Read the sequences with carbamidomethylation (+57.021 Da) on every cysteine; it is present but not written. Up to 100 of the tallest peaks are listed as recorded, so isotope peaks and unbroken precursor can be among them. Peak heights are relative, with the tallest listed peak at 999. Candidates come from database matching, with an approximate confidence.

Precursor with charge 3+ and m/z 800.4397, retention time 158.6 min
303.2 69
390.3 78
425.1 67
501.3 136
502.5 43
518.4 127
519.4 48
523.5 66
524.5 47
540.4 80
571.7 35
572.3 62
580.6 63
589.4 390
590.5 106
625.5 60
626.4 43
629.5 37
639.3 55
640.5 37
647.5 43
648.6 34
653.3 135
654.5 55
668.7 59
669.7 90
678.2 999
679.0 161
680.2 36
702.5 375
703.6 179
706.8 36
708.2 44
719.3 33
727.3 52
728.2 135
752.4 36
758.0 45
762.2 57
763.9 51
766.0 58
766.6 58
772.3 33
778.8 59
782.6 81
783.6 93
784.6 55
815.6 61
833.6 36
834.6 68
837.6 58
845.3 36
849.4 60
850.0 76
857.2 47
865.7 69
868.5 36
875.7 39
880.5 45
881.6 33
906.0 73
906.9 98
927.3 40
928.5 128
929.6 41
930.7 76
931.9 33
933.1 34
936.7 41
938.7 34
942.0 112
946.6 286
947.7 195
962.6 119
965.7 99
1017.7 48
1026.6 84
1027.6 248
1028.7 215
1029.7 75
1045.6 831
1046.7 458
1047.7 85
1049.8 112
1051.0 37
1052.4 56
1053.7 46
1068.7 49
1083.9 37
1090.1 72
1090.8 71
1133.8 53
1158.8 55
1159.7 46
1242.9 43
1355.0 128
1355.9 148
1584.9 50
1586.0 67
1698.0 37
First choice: none found
Measured neutral mass: 2398.297 Da

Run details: The analysed material came from Bacillus subtilis subsp. subtilis str. 168. Proteins were digested with trypsin. Frag. method: CID. Fragment tolerance: 0.5 m/z.